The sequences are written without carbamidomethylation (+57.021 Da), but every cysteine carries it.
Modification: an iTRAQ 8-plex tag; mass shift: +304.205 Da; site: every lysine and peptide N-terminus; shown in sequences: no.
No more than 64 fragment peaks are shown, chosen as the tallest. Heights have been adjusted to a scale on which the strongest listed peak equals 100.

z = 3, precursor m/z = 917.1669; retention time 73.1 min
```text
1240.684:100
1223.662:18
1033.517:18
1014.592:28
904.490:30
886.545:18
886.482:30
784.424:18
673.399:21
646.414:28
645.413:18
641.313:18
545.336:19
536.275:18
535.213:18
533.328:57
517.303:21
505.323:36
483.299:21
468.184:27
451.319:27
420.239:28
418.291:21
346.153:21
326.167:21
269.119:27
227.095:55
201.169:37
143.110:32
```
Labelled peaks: b_1 at 418.291 | a_2 at 505.323 | b_2 at 533.328 | y_5 at 545.336 | b_3 at 646.414 | y_6 at 673.399 | y_7-H2O at 784.424 | b_6-H2O at 886.482 | b_6 at 904.490 | y_9 at 1014.592 | y_11-NH3 at 1223.662 | y_11 at 1240.684
Sequences that fit:
1) LDLGSNEFTEVPEVLEQLSGLR (probable)
Elemental formula: C114[13C]7H197N30[15N]O41 | Calculated mass: 2748.4488 Da | Cleavages seen: 8 of 21 | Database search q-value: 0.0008 | Source protein: Erbin (Erbin, A0A8I6AE43) | Residues: 189-210 | Species: Rattus norvegicus | Residues the ladder does not order: G4-N6, E7-V11, P12-E13, V14-E16, L18-R22

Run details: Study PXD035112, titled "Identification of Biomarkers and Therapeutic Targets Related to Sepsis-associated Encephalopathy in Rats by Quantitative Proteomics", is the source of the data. Sampled organism(s): Rattus norvegicus. Protein cleavage by trypsin. The peptides were measured on TripleTOF 5600.